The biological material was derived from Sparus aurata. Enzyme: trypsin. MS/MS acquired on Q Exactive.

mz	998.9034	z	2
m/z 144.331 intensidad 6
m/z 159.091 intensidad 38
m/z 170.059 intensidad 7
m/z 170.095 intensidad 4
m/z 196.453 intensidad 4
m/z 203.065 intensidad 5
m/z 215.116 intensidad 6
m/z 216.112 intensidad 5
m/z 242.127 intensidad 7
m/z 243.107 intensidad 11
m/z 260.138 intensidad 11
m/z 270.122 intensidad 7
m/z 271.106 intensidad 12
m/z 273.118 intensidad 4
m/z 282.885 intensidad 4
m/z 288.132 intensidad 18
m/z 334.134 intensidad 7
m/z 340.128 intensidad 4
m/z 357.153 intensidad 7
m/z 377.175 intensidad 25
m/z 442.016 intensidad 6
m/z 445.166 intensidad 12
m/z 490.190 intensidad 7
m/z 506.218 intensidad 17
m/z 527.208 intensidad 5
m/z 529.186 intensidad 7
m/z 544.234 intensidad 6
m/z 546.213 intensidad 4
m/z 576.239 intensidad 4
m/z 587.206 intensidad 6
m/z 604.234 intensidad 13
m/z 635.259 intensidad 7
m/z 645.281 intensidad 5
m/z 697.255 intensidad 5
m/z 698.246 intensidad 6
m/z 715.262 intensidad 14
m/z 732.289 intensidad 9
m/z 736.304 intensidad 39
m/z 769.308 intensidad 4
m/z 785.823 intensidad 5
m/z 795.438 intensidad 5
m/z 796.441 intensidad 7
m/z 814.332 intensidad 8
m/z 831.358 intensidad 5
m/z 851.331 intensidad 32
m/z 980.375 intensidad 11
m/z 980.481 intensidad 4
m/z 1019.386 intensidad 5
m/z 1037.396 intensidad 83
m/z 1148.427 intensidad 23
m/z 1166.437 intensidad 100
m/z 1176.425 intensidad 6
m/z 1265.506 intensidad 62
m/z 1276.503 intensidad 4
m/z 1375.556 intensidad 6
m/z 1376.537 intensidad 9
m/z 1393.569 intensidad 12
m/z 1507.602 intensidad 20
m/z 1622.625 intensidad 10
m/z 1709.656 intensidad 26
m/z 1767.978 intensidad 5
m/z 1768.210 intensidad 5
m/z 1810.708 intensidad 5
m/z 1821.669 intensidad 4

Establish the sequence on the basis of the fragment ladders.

In neutral form, the 2+ precursor at m/z 998.9034 has a mass of 1995.792 Da.

y ladder (C-terminus first), start = water + proton (19.018):
y ion 377.175: +358.157 = an unassigned stretch
y ion 506.218: +129.043 = E
y ion 635.259: +129.041 = E
y ion 736.304: +101.045 = T
y ion 851.331: +115.027 = D
y ion 980.375: +129.044 = E
y ion 1037.396: +57.021 = G
y ion 1166.437: +129.041 = E
y ion 1265.506: +99.069 = V
y ion 1393.569: +128.063 = Q
y ion 1507.602: +114.033 = N
y ion 1622.625: +115.023 = D
y ion 1709.656: +87.031 = S
y ion 1810.708: +101.052 = T
Last y ion to MH+: 186.09 = W

The b-ion series, read from the N-terminus, with a start of 1.007 (one proton):
b2 288.132: +287.125 = tentatively M + R, or T + W, order unknown
b4 490.190: +202.058 = tentatively A + M, or D + S, order unknown
b5 604.234: +114.044 = N
b6 732.289: +128.055 = Q
b7 831.358: +99.069 = V

Together the steps give WTSDNQVEGEDTEE[358.157 Da], with each open stretch written as its mass.

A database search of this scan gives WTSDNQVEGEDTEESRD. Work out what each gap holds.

Gap 358.157 -> SRD (358.160)
The whole peptide comes to 1995.793 Da, against 1995.792 measured.

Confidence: 99%
Fragment matches:
  377.175 y3 +SRD
  506.218 y4 +E
  635.259 y5 +E
  736.304 y6 +T
  851.331 y7 +D
  980.375 y8 +E
  1037.396 y9 +G
  1166.437 y10 +E
  1265.506 y11 +V
  1393.569 y12 +Q
  1507.602 y13 +N
  1622.625 y14 +D
  1709.656 y15 +S
  1810.708 y16 +T
  288.132 b2 +WT
  490.190 b4 +SD
  604.234 b5 +N
  732.289 b6 +Q
  831.358 b7 +V
  273.118 y2-NH3
  1019.386 y9-H2O
  1148.427 y10-H2O
  1375.556 y12-H2O
  1376.537 y12-NH3
  270.122 b2-H2O
  357.153 b3-H2O
  587.206 b5-NH3
  715.262 b6-NH3
  814.332 b7-NH3
  260.138 a2
  576.239 a5
  203.065 internal SD
  243.107 internal NQ
  445.166 internal SDNQ
  159.091 imm W